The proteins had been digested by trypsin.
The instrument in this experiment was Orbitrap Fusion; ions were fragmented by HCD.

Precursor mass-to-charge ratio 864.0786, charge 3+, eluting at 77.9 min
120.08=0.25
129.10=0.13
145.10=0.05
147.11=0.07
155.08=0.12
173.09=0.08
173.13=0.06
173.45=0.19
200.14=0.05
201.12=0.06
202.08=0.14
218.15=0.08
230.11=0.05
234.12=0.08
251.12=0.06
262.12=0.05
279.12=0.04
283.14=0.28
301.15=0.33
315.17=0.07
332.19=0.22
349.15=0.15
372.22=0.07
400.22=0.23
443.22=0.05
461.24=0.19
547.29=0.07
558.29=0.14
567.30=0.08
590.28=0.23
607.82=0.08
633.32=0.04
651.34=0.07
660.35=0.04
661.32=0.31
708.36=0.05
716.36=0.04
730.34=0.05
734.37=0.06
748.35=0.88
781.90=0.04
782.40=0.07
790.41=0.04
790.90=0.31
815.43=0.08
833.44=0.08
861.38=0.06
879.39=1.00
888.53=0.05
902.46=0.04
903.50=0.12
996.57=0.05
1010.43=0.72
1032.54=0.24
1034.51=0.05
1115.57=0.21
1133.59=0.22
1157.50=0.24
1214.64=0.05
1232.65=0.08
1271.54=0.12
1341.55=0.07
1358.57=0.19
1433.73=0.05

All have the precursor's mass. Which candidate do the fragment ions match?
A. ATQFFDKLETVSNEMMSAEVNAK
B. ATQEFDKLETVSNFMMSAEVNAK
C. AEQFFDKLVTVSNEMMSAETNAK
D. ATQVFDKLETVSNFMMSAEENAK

Selected: D, ATQVFDKLETVSNFMMSAEENAK. The b and y ion matches total 5 for A, 5 for B, 4 for C and 25 for D.

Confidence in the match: confident, 99%
Labelled peaks: 147.11 -> y1, 218.15 -> y2, 332.19 -> y3, 461.24 -> y4, 590.28 -> y5, 661.32 -> y6, 748.35 -> y7, 879.39 -> y8, 1010.43 -> y9, 1157.50 -> y10, 1271.54 -> y11, 1358.57 -> y12, 173.09 -> b2, 301.15 -> b3, 400.22 -> b4, 547.29 -> b5, 790.41 -> b7, 903.50 -> b8, 1032.54 -> b9, 1133.59 -> b10, 567.30 -> b10++, 1232.65 -> b11, 660.35 -> b12++, 1433.73 -> b13, 790.90 -> b14++, 129.10 -> y1-H2O, 200.14 -> y2-H2O, 201.12 -> y2-NH3, 315.17 -> y3-NH3, 443.22 -> y4-H2O, 730.34 -> y7-H2O, 861.38 -> y8-H2O, 1341.55 -> y12-NH3, 155.08 -> b2-H2O, 283.14 -> b3-H2O, 1115.57 -> b10-H2O, 558.29 -> b10-H2O++, 1214.64 -> b11-H2O, 607.82 -> b11-H2O++, 651.34 -> b12-H2O++, 708.36 -> b13-H2O++, 781.90 -> b14-H2O++, 782.40 -> b14-NH3++, 145.10 -> a2, 372.22 -> a4, 202.08 -> int. SN, 230.11 -> int. TQ, 234.12 -> int. NF-CO, 251.12 -> int. FM-CO, 262.12 -> int. NF, 279.12 -> int. FM, 349.15 -> int. SNF, 120.08 -> immonium F